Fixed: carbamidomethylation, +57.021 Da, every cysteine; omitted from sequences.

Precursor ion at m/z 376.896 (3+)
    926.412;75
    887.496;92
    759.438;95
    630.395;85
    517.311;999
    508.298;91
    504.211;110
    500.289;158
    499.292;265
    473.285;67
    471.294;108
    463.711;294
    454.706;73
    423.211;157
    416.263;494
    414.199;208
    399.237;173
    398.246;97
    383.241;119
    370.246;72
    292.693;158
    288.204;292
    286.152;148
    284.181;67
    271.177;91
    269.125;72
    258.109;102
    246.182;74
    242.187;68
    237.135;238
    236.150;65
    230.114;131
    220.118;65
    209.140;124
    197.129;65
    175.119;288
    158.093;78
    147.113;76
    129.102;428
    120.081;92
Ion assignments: 158.093 y1-NH3, 175.119 y1, 230.114 TQ internal, 242.187 b2, 258.109 QE internal, 271.177 y2-NH3, 288.204 y2, 370.246 b3, 399.237 y3-NH3, 416.263 y3, 471.294 a4, 499.292 b4, 500.289 y4-NH3, 508.298 y8++, 517.311 y4, 630.395 y5, 759.438 y6, 887.496 y7
Putative peptide: IKQEITQLR, very strong
Modifications: none; Calculated monoisotopic mass: 1127.6663 Da; Explained intensity: 56%; Backbone bonds with an ion: 8 of 8; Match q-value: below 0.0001; Observed mass: 1127.666 Da

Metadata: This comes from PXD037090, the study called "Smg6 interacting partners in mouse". Organism of origin: Mus musculus. Sample details: material: chromatoid body from testis; genotype: control (Smg6 floxed, Ngn3-Cre negative); extract: DDX4 immunoprecipitation (chromatoid body isolation). enzyme=trypsin. For these measurements the instrument was LTQ Orbitrap Elite and fragmentation was done by HCD.